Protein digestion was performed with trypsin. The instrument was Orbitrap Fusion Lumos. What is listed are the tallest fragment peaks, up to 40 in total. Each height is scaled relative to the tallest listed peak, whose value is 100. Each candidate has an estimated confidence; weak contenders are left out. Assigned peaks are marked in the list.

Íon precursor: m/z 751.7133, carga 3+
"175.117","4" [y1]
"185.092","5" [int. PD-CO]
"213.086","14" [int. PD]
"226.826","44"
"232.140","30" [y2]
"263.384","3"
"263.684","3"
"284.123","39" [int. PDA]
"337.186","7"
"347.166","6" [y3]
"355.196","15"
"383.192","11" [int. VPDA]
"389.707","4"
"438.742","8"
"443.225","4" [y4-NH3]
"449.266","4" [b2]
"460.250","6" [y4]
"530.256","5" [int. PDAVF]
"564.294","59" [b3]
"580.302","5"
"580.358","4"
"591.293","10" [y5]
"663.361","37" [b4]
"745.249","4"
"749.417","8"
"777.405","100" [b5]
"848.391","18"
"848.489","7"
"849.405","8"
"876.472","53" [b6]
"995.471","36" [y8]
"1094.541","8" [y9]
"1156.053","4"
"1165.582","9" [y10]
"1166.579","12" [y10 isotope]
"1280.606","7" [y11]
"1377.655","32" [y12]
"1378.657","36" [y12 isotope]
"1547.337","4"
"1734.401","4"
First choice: (tmtpro)-GSDVNVPDAVFAWMLDGR
Confidence in the match: very strong, 99%
Mods: a TMTpro tag on the N-terminus
Molecular formula: C94[13C]7H154N24[15N]2O30S
Calculated monoisotopic mass: 2252.1220 Da
Matched intensity: 78%
Cleavages seen: 14 of 17
Neutral mass: 2252.118 Da